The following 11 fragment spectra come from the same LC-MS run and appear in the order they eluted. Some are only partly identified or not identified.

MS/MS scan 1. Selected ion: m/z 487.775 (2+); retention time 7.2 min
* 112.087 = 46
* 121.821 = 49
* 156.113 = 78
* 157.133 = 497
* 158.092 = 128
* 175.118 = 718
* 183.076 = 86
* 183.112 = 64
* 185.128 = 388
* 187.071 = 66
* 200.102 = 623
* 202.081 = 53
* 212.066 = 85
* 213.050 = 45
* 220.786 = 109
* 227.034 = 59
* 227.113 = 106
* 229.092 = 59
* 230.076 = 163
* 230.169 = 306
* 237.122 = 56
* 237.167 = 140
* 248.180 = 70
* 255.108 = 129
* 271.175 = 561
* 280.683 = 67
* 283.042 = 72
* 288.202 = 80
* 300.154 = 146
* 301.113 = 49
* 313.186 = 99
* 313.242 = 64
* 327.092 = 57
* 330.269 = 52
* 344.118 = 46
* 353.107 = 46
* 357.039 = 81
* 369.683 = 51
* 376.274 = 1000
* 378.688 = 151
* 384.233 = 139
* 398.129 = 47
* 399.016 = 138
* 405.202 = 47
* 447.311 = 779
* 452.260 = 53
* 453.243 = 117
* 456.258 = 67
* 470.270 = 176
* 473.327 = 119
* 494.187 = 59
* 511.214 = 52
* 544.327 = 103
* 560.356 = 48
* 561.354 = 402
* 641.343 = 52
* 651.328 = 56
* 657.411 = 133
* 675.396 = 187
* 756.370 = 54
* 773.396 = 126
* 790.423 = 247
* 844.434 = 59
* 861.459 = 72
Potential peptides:
* LADNNAK[+229.1629] - probable
Annotated peaks:
m/z 157.13: a2
m/z 185.13: b2
m/z 187.07: int(AD)
m/z 202.08: int(DN-CO)
m/z 229.09: int(NN)
m/z 230.08: int(DN)
m/z 230.17: intact tag
m/z 300.15: b3
m/z 301.11: int(ADN)
m/z 344.12: int(DNN)
m/z 376.27: y1
m/z 447.31: y2
m/z 511.21: b5-NH3
m/z 544.33: y3-NH3
m/z 561.35: y3
m/z 675.40: y4
m/z 773.40: y5-NH3
m/z 790.42: y5
m/z 844.43: y6-NH3
m/z 861.46: y6

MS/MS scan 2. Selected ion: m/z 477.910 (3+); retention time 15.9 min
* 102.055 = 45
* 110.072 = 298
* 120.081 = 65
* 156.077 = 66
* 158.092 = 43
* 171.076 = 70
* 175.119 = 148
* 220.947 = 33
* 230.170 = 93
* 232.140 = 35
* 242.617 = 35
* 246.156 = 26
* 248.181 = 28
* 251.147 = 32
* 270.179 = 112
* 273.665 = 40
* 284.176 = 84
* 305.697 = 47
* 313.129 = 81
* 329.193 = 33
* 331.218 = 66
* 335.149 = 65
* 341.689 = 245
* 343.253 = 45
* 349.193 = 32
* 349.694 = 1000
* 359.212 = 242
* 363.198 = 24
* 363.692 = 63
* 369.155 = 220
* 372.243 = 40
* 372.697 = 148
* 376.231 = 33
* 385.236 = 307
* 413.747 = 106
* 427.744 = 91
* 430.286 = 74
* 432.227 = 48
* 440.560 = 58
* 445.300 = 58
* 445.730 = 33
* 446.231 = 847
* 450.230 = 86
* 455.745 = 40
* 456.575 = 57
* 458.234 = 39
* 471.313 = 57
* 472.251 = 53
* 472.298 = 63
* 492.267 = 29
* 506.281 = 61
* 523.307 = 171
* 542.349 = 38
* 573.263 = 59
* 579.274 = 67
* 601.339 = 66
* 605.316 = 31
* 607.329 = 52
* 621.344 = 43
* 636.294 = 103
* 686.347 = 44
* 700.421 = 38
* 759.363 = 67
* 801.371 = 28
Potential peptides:
* [+229.1629]-ISHDLDEAM[+15.9949]R - possible
Annotated peaks:
m/z 102.06: E immonium
m/z 110.07: H immonium
m/z 158.09: y1-NH3
m/z 175.12: y1
m/z 230.17: intact tag
m/z 284.18: b3^2+
m/z 329.19: y3-CH4SO
m/z 341.69: b4^2+
m/z 343.25: b1
m/z 430.29: b2
m/z 455.75: b6^2+
m/z 456.58: precursor-CH4SO^3+
m/z 458.23: y4-CH4SO
m/z 573.26: y5-CH4SO
m/z 686.35: y6-CH4SO
m/z 801.37: y7-CH4SO

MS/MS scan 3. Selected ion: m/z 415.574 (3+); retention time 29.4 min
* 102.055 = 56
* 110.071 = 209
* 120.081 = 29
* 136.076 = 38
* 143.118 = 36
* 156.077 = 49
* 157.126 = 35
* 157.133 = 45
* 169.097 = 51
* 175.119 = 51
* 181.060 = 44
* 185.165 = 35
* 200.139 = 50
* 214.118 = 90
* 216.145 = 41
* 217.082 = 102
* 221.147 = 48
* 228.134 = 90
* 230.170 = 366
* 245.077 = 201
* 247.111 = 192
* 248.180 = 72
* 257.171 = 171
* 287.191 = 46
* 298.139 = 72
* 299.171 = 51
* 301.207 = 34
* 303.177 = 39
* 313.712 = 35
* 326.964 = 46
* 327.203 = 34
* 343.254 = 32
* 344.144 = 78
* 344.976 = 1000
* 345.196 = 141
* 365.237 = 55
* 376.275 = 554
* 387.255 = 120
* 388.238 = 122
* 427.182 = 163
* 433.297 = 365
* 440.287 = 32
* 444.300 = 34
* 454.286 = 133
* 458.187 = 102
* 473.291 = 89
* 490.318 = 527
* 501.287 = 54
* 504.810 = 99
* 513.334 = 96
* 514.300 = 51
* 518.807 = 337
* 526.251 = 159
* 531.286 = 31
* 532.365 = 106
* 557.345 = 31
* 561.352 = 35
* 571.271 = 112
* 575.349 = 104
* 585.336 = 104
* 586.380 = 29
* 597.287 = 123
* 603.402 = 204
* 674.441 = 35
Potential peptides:
* DEVNLALNK[+229.1629] - confident
Annotated peaks:
m/z 102.06: E immonium
m/z 217.08: a2
m/z 230.17: intact tag
m/z 245.08: b2
m/z 299.17: int(NLA)
m/z 327.20: int(VNL)
m/z 344.14: b3
m/z 376.28: y1
m/z 458.19: b4
m/z 473.29: y2-NH3
m/z 490.32: y2
m/z 571.27: b5
m/z 586.38: y3-NH3
m/z 603.40: y3
m/z 674.44: y4

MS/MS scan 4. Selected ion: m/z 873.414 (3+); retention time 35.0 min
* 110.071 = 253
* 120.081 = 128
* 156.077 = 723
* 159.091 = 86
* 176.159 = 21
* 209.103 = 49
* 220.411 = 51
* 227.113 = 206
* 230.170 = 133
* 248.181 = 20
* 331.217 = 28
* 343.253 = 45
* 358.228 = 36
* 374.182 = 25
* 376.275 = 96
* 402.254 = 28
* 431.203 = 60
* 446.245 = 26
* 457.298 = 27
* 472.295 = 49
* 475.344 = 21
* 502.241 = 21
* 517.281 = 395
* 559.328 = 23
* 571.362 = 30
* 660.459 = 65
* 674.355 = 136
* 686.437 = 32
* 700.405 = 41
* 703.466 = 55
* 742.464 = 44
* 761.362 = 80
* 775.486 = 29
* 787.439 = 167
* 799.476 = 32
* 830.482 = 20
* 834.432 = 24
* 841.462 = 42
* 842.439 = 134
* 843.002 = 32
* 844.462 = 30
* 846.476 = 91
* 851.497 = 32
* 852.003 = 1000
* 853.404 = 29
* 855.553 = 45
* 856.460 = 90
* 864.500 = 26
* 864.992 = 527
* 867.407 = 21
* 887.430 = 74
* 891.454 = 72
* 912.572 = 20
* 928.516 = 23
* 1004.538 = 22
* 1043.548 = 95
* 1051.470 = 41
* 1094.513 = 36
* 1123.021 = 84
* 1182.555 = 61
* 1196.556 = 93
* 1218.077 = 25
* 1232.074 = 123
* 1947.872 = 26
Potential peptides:
* [+229.1629]-TADPSGEWAFEERPENAAGFAH - probable
Annotated peaks:
m/z 110.07: H immonium
m/z 120.08: F immonium
m/z 156.08: y1
m/z 159.09: W immonium
m/z 209.10: y2-H2O
m/z 227.11: y2
m/z 230.17: intact tag
m/z 331.22: b1
m/z 374.18: y3
m/z 402.25: b2
m/z 431.20: y4
m/z 502.24: y5
m/z 517.28: b3
m/z 853.40: b13^2+
m/z 867.41: precursor-H2O^3+
m/z 887.43: b7
m/z 1051.47: y19^2+
m/z 1094.51: b18^2+
m/z 1123.02: b19^2+
m/z 1196.56: b20^2+
m/z 1232.07: b21^2+

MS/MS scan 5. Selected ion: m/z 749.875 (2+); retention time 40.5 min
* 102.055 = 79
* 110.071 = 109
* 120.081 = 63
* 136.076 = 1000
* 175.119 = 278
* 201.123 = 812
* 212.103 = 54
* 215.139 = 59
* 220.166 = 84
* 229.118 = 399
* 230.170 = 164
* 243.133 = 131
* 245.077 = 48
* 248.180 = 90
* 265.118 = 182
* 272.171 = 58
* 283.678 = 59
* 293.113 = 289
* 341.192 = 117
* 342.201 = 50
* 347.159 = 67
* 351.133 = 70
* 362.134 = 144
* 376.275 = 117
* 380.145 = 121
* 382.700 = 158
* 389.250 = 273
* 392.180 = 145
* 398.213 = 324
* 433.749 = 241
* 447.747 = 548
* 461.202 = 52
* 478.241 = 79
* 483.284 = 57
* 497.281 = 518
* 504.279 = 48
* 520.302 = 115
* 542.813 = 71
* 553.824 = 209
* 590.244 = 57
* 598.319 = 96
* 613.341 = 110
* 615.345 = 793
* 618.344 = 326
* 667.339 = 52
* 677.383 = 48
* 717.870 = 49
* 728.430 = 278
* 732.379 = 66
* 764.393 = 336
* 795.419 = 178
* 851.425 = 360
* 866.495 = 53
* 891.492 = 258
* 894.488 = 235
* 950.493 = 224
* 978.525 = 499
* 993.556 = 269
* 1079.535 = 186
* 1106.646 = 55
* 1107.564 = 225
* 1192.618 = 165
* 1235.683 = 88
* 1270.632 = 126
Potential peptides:
* DIYESYLPETLR - confident
Annotated peaks:
m/z 102.06: E immonium
m/z 136.08: Y immonium
m/z 175.12: y1
m/z 201.12: a2
m/z 215.14: int(TL)
m/z 229.12: b2
m/z 265.12: int(YE-CO)
m/z 293.11: int(YE)
m/z 362.13: int(YES-H2O)
m/z 380.15: int(YES)
m/z 389.25: y3
m/z 392.18: b3
m/z 590.24: b5-H2O
m/z 598.32: y5-NH3
m/z 615.35: y5
m/z 728.43: y6
m/z 891.49: y7
m/z 978.53: y8
m/z 1107.56: y9
m/z 1270.63: y10

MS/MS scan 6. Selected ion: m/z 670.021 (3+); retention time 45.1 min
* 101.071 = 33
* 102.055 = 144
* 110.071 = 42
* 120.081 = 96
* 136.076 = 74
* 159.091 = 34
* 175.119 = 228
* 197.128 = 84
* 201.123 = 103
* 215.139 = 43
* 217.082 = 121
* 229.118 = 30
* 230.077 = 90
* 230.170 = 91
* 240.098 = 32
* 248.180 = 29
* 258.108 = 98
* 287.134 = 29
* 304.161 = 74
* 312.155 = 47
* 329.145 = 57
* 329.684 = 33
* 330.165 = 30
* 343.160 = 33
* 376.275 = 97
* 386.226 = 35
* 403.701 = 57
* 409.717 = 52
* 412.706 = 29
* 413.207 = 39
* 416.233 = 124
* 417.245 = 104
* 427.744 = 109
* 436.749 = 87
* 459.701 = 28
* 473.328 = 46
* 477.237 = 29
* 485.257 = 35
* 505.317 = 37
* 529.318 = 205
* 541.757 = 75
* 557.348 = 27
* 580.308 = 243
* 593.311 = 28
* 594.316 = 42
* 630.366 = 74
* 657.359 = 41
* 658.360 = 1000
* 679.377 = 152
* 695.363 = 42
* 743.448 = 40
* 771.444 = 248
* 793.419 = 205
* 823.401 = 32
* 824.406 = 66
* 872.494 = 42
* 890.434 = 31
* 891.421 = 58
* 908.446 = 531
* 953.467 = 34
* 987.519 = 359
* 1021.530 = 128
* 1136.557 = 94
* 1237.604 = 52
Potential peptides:
* [+229.1629]-GELEITDLN[+0.9840]NVYLER - probable
Annotated peaks:
m/z 102.06: E immonium
m/z 136.08: Y immonium
m/z 175.12: y1
m/z 197.13: int(IT-H2O)
m/z 201.12: int(DL-CO)
m/z 215.14: int(IT)
m/z 217.08: int(TD)
m/z 229.12: int(DL)
m/z 230.08: int(N[+0.9840]N)
m/z 230.17: intact tag
m/z 287.13: y2-NH3
m/z 304.16: y2
m/z 312.16: int(ITD-H2O)
m/z 329.15: int(N[+0.9840]NV)
m/z 330.17: int(ITD)
m/z 343.16: int(LN[+0.9840]N)
m/z 416.23: b2
m/z 417.25: y3
m/z 485.26: int(ELEI)
m/z 529.32: b3
m/z 580.31: y4
m/z 630.37: a4
m/z 658.36: b4
m/z 679.38: y5
m/z 743.45: a5
m/z 771.44: b5
m/z 793.42: y6
m/z 872.49: b6
m/z 890.43: y7-H2O
m/z 891.42: y7-NH3
m/z 908.45: y7
m/z 987.52: b7
m/z 1021.53: y8
m/z 1136.56: y9
m/z 1237.60: y10

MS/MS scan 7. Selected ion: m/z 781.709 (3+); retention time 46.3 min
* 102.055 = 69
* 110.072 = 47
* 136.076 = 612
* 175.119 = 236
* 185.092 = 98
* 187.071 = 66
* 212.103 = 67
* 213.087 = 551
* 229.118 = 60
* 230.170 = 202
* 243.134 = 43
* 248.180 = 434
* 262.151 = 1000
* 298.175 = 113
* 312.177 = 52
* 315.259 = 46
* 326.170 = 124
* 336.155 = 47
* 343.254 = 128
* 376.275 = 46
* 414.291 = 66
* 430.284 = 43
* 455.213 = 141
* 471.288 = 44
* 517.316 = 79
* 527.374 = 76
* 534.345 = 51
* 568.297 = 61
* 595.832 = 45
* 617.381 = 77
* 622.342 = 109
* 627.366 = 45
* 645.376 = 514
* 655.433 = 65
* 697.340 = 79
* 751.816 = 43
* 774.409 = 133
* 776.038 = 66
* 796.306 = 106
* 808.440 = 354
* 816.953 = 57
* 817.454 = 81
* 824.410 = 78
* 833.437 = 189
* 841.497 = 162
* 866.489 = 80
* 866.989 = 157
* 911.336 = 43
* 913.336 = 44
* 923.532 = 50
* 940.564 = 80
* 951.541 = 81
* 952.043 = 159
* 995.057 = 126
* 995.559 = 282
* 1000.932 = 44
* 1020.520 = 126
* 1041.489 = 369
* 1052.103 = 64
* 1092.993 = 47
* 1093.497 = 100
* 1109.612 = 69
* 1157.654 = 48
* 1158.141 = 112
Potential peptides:
* [+229.1629]-LALQGEVVEIEDVC[+57.0215]C[+57.0215]DSR with a sodium ion in place of a proton (+21.982 Da) (unlocalised) - probable
Annotated peaks:
m/z 102.06: E immonium
m/z 175.12: y1
m/z 230.17: intact tag
m/z 262.15: y2
m/z 315.26: a1
m/z 343.25: b1
m/z 414.29: b2
m/z 527.37: b3
m/z 655.43: b4
m/z 751.82: y12^2+
m/z 776.04: precursor-NH3^3+
m/z 796.31: y6
m/z 841.50: b6
m/z 911.34: y7
m/z 923.53: b7-NH3
m/z 940.56: b7
m/z 1000.93: y17^2+

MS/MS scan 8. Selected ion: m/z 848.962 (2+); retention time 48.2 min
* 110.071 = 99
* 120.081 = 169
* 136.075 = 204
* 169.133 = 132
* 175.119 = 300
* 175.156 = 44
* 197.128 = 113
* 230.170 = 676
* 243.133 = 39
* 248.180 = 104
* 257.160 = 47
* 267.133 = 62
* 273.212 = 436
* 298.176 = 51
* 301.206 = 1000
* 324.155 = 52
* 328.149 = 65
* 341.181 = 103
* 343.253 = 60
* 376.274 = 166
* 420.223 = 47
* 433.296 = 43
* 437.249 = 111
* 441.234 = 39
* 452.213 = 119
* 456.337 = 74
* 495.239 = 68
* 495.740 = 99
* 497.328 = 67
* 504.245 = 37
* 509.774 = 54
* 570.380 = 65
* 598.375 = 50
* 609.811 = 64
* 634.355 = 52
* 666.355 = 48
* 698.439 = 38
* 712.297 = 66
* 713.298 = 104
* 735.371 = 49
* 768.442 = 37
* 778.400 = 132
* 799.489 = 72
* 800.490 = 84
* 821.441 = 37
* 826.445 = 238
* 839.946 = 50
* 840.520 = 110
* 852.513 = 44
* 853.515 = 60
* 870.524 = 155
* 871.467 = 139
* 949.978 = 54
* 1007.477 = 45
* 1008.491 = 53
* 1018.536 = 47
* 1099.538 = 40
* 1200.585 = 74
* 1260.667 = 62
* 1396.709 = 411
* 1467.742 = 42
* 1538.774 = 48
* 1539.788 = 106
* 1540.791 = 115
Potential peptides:
* [+229.1629]-APVTSAN[+0.9840]FLEYVR - confident
Annotated peaks:
m/z 120.08: F immonium
m/z 136.08: Y immonium
m/z 169.13: int(PV-CO)
m/z 175.12: y1
m/z 197.13: int(PV)
m/z 230.17: intact tag
m/z 243.13: int(LE)
m/z 257.16: y2-NH3
m/z 273.21: a1
m/z 298.18: int(PVT)
m/z 301.21: b1
m/z 420.22: y3-NH3
m/z 437.25: y3
m/z 497.33: b3
m/z 570.38: a4
m/z 598.38: b4
m/z 826.45: y6
m/z 839.95: precursor-H2O^2+
m/z 871.47: b7
m/z 1018.54: b8
m/z 1099.54: y9
m/z 1200.59: y10
m/z 1260.67: b10
m/z 1396.71: y12

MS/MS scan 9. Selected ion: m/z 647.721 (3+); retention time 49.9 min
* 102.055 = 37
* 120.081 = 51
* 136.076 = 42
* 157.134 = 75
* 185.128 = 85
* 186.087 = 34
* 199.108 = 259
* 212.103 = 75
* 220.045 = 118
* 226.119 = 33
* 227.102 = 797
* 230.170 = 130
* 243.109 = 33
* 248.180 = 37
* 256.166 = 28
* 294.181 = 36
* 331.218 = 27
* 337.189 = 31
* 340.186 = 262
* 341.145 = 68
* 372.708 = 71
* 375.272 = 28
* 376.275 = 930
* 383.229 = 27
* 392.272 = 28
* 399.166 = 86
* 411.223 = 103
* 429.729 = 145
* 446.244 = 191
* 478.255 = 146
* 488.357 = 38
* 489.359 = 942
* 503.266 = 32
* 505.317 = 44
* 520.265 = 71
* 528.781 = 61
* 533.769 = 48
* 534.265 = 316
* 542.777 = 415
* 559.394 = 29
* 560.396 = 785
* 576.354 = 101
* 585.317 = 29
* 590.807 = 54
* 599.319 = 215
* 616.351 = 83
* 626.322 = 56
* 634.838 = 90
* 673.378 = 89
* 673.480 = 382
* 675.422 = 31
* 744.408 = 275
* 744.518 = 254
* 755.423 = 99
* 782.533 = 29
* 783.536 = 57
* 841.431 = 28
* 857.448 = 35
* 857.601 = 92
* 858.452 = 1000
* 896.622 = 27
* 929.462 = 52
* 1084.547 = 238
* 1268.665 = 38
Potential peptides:
* [+229.1629]-TN[+0.9840]GLGANPELALALK[+229.1629] - confident
Annotated peaks:
m/z 102.06: E immonium
m/z 157.13: int(LA-CO)
m/z 185.13: int(LA)
m/z 186.09: int(AN)
m/z 199.11: int(PE-CO)
m/z 212.10: int(NP)
m/z 227.10: int(PE)
m/z 230.17: intact tag
m/z 243.11: int(GAN)
m/z 256.17: int(ALA)
m/z 331.22: b1
m/z 340.19: int(PEL)
m/z 341.15: int(NPE)
m/z 376.28: y1
m/z 411.22: int(PELA)
m/z 446.24: b2
m/z 489.36: y2
m/z 503.27: b3
m/z 560.40: y3
m/z 599.32: b4-NH3
m/z 616.35: b4
m/z 673.48: y4
m/z 744.41: b6
m/z 744.52: y5
m/z 841.43: b7-NH3
m/z 857.60: y6
m/z 858.45: b7
m/z 1084.55: b9
m/z 1268.67: b11

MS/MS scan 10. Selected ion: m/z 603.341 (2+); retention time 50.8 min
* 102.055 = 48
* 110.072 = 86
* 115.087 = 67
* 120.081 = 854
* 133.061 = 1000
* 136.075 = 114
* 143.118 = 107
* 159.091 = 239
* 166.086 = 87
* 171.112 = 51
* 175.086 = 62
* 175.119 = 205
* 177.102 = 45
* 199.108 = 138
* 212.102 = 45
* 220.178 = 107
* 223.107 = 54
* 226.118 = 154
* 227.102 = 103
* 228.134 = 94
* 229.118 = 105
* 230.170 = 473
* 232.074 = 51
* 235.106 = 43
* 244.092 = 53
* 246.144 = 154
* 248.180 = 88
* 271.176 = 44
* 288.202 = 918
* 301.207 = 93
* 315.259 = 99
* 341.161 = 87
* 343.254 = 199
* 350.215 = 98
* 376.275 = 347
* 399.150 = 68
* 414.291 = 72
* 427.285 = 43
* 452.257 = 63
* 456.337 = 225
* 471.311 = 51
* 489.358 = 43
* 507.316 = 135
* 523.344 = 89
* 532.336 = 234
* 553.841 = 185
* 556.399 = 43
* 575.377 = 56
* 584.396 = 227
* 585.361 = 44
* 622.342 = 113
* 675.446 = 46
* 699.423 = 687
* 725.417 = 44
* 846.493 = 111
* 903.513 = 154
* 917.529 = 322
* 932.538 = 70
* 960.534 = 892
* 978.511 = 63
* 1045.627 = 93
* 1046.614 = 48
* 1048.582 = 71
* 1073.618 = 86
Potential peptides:
* [+229.1629]-ILQDFGGLN - confident
Annotated peaks:
m/z 120.08: F immonium
m/z 133.06: y1
m/z 143.12: int(GL-CO)
m/z 171.11: int(GL)
m/z 228.13: y2-H2O
m/z 229.12: y2-NH3
m/z 230.17: intact tag
m/z 244.09: int(QD)
m/z 246.14: y2
m/z 315.26: a1
m/z 343.25: b1
m/z 456.34: b2
m/z 556.40: a3
m/z 584.40: b3
m/z 699.42: b4
m/z 846.49: b5
m/z 903.51: b6
m/z 932.54: a7
m/z 960.53: b7
m/z 1045.63: a8
m/z 1073.62: b8

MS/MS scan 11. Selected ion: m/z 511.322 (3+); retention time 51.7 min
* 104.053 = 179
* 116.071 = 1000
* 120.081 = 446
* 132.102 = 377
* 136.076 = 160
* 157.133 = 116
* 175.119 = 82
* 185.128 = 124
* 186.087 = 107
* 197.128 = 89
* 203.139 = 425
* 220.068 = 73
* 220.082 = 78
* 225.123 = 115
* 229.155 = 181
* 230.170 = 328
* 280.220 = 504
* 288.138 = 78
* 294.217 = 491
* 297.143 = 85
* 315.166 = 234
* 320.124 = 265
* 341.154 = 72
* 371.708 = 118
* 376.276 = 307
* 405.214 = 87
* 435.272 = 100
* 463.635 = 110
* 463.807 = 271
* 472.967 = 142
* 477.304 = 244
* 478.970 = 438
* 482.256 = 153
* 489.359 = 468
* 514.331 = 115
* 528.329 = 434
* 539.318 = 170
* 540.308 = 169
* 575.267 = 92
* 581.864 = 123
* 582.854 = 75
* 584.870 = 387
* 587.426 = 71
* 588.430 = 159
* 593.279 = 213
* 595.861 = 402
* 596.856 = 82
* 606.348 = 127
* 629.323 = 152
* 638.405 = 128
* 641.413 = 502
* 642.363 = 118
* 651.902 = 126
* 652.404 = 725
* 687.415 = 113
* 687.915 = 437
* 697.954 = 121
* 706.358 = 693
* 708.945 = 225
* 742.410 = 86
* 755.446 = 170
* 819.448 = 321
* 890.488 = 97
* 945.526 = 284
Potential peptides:
* [+229.1629]-K[+229.1629]PLEEIILP plus a sodium ion in place of a proton (+21.982 Da), site not determined - probable
Annotated peaks:
m/z 116.07: y1
m/z 229.16: y2
m/z 230.17: intact tag
m/z 294.22: b1^2+
m/z 463.81: b4^2+
m/z 539.32: b5^2+
m/z 587.43: b1
m/z 595.86: b6^2+
m/z 606.35: y5
m/z 652.40: b7^2+
m/z 708.95: b8^2+
m/z 945.53: y8

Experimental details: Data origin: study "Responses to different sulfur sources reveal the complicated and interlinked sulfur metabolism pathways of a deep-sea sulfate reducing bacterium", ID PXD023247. Source species: Oceanidesulfovibrio marinus. Sample conditions: run type: fraction series; strain: CS1; material: cells. Enzyme used for proteolysis: trypsin. Data were collected with HCD fragmentation on Q Exactive Plus.